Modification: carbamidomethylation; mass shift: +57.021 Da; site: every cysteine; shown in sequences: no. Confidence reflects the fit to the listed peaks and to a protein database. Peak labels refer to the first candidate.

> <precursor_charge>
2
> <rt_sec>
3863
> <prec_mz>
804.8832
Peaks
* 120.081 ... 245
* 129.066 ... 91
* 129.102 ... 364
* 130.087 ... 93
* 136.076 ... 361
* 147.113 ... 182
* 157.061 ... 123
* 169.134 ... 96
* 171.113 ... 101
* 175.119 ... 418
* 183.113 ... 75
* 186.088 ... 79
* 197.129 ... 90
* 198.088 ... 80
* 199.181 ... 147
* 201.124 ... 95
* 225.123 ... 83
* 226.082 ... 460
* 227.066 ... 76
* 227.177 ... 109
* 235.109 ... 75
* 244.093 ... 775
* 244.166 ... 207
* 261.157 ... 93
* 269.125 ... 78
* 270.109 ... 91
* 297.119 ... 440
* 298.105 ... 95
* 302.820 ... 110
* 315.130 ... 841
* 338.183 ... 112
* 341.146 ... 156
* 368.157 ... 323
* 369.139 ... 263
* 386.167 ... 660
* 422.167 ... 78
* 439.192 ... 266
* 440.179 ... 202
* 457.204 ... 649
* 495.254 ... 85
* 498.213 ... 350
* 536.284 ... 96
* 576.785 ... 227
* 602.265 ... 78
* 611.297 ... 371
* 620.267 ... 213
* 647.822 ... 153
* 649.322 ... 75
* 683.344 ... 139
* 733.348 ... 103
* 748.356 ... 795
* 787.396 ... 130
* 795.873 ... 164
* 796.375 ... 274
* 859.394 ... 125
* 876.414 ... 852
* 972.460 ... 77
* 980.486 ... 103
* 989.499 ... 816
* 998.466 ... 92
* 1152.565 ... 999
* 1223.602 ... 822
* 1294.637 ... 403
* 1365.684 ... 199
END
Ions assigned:
175.12  y1 +R
338.18  y2 +Y
498.21  y3 +C
611.30  y4 +L
748.36  y5 +H
876.41  y6 +Q
989.50  y7 +L
495.25  y7++
1152.57  y8 +Y
576.79  y8++
1223.60  y9 +A
1294.64  y10 +A
647.82  y10++
1365.68  y11 +A
683.34  y11++
244.09  b2 +(ac)-SN
315.13  b3 +A
386.17  b4 +A
457.20  b5 +A
620.27  b6 +Y
733.35  b7 +L
998.47  b9 +QH
859.39  y6-NH3
226.08  b2-H2O
227.07  b2-NH3
297.12  b3-H2O
298.11  b3-NH3
368.16  b4-H2O
369.14  b4-NH3
439.19  b5-H2O
440.18  b5-NH3
795.87  prec-H2O++
796.38  prec-NH3++
186.09  internal-NA
235.11  internal-AY
136.08  Imm-Y
Peptide call: (ac)-SNAAAYLQHLCYR
Conf.: medium

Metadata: The sample analysed here came from Mus musculus. Sample details: strain: C57BL/6; material: jejunum enterocytes. Proteins were digested with trypsin. Fragment ions were generated by HCD.